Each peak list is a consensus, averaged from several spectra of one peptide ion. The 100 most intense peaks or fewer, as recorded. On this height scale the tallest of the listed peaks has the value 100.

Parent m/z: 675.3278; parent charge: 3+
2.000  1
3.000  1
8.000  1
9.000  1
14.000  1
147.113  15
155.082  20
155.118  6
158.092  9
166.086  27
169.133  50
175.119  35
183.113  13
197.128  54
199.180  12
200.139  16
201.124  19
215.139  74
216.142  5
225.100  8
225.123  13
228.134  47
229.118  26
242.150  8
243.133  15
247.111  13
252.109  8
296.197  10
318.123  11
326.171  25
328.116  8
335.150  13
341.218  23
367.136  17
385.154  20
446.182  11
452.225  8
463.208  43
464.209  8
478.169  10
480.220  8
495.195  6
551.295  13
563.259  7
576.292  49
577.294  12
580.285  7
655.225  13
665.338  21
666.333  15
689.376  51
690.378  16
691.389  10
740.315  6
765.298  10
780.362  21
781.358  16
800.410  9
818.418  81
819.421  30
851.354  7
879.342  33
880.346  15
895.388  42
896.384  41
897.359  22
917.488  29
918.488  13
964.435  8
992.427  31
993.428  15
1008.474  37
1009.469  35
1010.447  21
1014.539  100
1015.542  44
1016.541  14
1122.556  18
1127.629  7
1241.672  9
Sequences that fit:
1) ELC[Carbamidomethyl]QN[Deamidated]HNIPVELIQC[Carbamidomethyl]R, probability 85%
2) ELC[Carbamidomethyl]QNHN[Deamidated]IPVELIQC[Carbamidomethyl]R, probability 15%
Modified residues: carbamidomethylation on C3, deamidation on N5 and carbamidomethylation on C15; Bonds covered: 11 of 15; Taxon: Escherichia coli
Fragment matches under the best match:
mz,ion
158.092,y1-NH3
169.133,int(PV-CO)
175.119,y1
197.128,int(PV)
200.139,int(NI-CO)
201.124,int(VE-CO)
215.139,a2
216.142,a2 isotope
225.123,b2-H2O
228.134,int(NI)
229.118,int(VE)
242.150,int(IQ)
243.133,b2
252.109,int(HN)
318.123,y2-NH3
326.171,int(PVE)
335.150,y2
367.136,int(N[Deamidated]HN)
385.154,b3-H2O
446.182,y3-NH3
463.208,y3
464.209,y3 isotope
480.220,int(N[Deamidated]HNI)
495.195,int(QN[Deamidated]HN)
576.292,y4
577.294,y4 isotope
689.376,y5
690.378,y5 isotope
691.389,y5 2nd isotope
765.298,b6-H2O
800.410,y6-H2O
818.418,y6
819.421,y6 isotope
879.342,b7-H2O
880.346,b7-H2O isotope
897.359,b7
917.488,y7
918.488,y7 isotope
992.427,b8-H2O
993.428,b8-H2O isotope
1014.539,y8
1015.542,y8 isotope
1016.541,y8 2nd isotope
1127.629,y9
1241.672,y10

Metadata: The analysed material came from Escherichia coli. Fragmentation type: HCD.